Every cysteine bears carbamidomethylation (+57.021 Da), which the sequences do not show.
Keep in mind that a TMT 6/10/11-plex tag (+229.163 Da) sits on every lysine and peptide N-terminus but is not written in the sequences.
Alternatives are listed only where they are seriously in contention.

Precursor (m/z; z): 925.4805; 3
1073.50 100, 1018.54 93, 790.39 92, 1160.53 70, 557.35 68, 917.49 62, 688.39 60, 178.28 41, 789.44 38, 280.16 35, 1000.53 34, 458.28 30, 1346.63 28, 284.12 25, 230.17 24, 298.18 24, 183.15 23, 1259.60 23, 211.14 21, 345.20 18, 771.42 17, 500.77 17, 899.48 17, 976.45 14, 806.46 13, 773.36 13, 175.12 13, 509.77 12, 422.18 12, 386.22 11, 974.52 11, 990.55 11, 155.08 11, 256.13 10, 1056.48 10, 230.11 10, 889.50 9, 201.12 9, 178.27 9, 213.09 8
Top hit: DIVMTQTPLSLSVSPGEPASISCR
Conf.: confident
Could also be: n/a
Calculated mass: 2773.4193 Da
Error: +0.1 ppm
Cleavages seen: 15 of 23
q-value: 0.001
Protein match: Ig kappa chain V region GOM (P01618)
Position in protein: 1-24
Observed mass: 2773.420 Da
Stretches of unproven order: P8-L11, G16-E17, P18-I21, S22-C23
Fragment ions: 155.08 internal PG; 175.12 y1+; 183.15 internal PL-CO; 201.12 internal LS; 211.14 internal PL; 230.11 internal TQ; 230.17 tag ion; 256.13 internal PAS; 280.16 internal PLS-H2O; 284.12 internal PGE; 298.18 internal PLS; 345.20 b1+; 422.18 y3+; 458.28 b2+; 557.35 b3+; 688.39 b4+; 771.42 b5-H2O+; 773.36 y7-NH3+; 789.44 b5+; 790.39 y7+; 889.50 a6+; 899.48 b6-H2O+; 917.49 b6+; 976.45 y9+; 990.55 a7+; 1000.53 b7-H2O+; 1018.54 b7+; 1056.48 y10-NH3+; 1073.50 y10+; 1160.53 y11+; 1259.60 y12+; 1346.63 y13+

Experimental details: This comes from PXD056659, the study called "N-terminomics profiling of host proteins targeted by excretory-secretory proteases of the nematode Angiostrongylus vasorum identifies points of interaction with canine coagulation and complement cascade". Species listed for the study: Canis lupus familiaris and Angiostrongylus vasorum. Experimental condition: material: plasma (citrate); health: healthy; tmt channels: Angiostrongylus vasorum ESP-treated and PBS control, 5 dogs each; extract: post-polymer N-terminal peptides (TAILS). Proteolytic enzyme: trypsin. The spectra come from Orbitrap Fusion Lumos, and fragmentation was by HCD.